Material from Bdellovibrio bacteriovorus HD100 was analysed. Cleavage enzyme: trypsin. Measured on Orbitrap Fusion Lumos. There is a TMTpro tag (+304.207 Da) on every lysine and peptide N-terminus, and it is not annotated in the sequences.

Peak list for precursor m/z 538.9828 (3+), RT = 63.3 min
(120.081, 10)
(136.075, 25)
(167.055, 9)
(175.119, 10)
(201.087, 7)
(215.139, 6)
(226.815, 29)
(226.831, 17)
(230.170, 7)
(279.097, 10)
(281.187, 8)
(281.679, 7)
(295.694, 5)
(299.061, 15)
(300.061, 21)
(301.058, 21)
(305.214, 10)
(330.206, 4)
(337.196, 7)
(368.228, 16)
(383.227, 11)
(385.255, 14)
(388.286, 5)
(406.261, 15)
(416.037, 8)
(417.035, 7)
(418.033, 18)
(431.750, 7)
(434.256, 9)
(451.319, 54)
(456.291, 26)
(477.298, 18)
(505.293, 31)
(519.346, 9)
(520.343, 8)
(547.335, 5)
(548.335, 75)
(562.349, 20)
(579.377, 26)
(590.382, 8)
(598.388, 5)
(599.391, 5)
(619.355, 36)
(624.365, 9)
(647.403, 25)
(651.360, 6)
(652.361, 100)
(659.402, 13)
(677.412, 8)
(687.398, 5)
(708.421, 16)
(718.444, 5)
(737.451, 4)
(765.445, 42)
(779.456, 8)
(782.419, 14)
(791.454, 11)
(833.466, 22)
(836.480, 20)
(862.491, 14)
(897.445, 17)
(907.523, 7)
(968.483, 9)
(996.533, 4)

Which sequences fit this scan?
EAFLAAEQK (99%)

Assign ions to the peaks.
120.08 is immonium F, 201.09 is int. AE, 281.68 is y2-NH3++, 305.21 is cleaved tag, 406.26 is a1+, 434.26 is b1+, 451.32 is y1+, 477.30 is a2+, 505.29 is b2+, 562.35 is y2-NH3+, 579.38 is y2+, 624.37 is a3+, 652.36 is b3+, 708.42 is y3+, 737.45 is a4+, 765.45 is b4+, 779.46 is y4+, 833.47 is y5-NH3+, 836.48 is b5+, 907.52 is b6+